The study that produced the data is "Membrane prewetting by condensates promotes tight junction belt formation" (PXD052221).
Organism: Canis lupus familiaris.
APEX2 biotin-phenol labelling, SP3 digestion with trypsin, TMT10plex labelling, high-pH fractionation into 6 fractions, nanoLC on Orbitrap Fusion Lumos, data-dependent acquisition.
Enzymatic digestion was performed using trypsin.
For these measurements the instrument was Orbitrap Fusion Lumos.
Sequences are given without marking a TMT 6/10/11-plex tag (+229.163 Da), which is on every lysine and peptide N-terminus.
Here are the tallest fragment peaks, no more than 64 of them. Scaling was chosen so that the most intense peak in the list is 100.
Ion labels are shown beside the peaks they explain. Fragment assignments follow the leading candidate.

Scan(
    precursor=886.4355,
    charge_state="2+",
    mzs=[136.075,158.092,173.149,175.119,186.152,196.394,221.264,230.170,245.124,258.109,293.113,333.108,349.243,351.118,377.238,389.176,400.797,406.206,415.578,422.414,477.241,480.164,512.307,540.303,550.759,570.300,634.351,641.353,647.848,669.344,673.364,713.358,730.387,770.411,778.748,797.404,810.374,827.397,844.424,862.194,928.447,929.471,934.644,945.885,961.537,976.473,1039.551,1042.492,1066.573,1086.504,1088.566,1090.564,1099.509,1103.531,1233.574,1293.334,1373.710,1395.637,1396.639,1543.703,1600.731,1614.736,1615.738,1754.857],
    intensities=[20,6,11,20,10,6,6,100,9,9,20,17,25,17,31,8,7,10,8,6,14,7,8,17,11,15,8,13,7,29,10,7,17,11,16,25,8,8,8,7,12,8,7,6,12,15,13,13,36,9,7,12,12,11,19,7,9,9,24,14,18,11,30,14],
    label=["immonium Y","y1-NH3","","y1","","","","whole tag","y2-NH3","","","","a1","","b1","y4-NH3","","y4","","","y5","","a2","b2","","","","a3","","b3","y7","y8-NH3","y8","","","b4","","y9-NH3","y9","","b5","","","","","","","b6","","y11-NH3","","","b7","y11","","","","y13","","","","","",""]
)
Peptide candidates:
* FYEQMNGPVAGSSR (almost certain)
Modified residues: only the fixed ones
Mass error: +0.1 ppm
Bond coverage: 10 of 13
Measured neutral mass: 1770.856 Da